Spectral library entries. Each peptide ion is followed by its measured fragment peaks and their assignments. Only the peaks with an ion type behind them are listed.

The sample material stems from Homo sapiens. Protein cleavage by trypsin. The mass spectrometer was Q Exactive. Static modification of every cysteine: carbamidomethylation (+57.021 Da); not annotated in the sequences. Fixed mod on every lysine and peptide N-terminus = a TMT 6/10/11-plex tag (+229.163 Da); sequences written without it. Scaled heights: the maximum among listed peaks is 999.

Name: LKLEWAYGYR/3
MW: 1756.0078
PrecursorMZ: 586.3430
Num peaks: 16
112.087 125 imm(R-17)
136.076 917 imm(Y)
158.092 242 y1-17
175.119 592 y1
230.170 999 tag ion
315.259 132 a1
343.254 166 b1
600.382 186 b6(2+)
629.302 111 y5
700.512 184 b2
785.600 98 a3
815.380 184 y6
914.641 116 a4
942.640 445 b4
1100.721 111 a5
1128.719 182 b5
Match probability: 0.99

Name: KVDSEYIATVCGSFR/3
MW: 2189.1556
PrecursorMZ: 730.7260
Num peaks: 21
120.081 272 imm(F)
136.076 295 imm(Y)
175.119 267 y1
218.059 84 int. CG
230.170 999 tag ion
287.081 74 int. CGS-18
294.218 66 b1(2+)
305.092 121 int. CGS
466.241 91 y4
609.243 71 y5-17
626.272 107 y5
801.524 679 b3
826.387 102 y7
888.555 124 b4
897.426 218 y8
989.604 453 a5
1010.515 73 y9
1017.600 592 b5
1152.668 285 a6
1180.663 335 b6
1293.753 65 b7
Match probability: 0.99

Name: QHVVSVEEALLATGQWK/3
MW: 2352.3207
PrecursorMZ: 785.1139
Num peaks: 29
110.071 446 imm(H)
187.108 104 int. VS
230.170 608 tag ion
241.082 73 int. EE-18
248.147 91 b2(2+)
259.092 131 int. EE
312.119 104 int. EEA-18
316.150 89 int. SVE
330.129 257 int. EEA
358.228 141 b1
376.275 732 y1
562.354 609 y2
594.356 735 b3
673.386 90 y10(2+)
690.412 110 y3
693.424 843 b4
747.434 462 y4
762.446 867 b5-18
780.456 776 b5
848.482 382 y5
851.530 139 a6
861.514 446 b6-18
879.524 300 b6
980.570 109 a7
1008.566 899 b7
1032.600 137 y7
1109.612 98 a8
1137.609 999 b8
1208.646 835 b9
Match probability: 0.99

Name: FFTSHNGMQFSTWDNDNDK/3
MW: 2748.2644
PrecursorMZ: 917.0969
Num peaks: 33
104.053 87 imm(M)
110.071 991 imm(H)
120.081 121 imm(F)
159.092 176 imm(W)
172.072 102 int. NG
197.103 66 int. SH-28
225.098 61 int. SH
230.170 999 tag ion
252.109 70 int. HN
309.131 61 int. HNG
349.243 150 a1
376.276 368 y1
377.238 357 b1
416.224 67 b5-18(2+)
425.226 206 b5(2+)
491.302 72 y2
496.311 86 a2
524.307 397 b2
597.358 80 a3
605.345 119 y3
607.343 132 b3-18
625.354 504 b3
684.391 220 a4
694.376 358 b4-18
712.387 917 b4
720.372 57 y4
821.450 300 a5
834.418 94 y5
849.449 104 b5
949.446 57 y6
963.488 519 b6
1002.499 89 b7-18
1020.510 807 b7
Match probability: 0.99

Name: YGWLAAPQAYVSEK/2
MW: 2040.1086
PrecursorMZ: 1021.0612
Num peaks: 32
101.071 27 imm(Q)
136.076 56 imm(Y)
159.092 45 imm(W)
198.124 36 int. PQ-28
226.119 281 int. PQ
230.170 999 tag ion
235.108 28 int. AY
244.108 78 int. GW
297.156 300 int. APQ
357.192 30 int. GWL
365.239 234 a1
368.193 50 int. AAPQ
376.276 233 y1
393.234 267 b1
422.260 60 a2
450.255 512 b2
460.219 104 int. PQAY
505.318 111 y2
592.350 295 y3
608.339 550 a3
636.335 649 b3
691.419 118 y4
721.423 130 a4
749.418 483 b4
792.461 58 a5
820.456 399 b5
854.482 90 y5
863.497 34 a6
891.492 202 b6
925.519 66 y6
1116.606 31 b8
1150.630 131 y8
Match probability: 0.99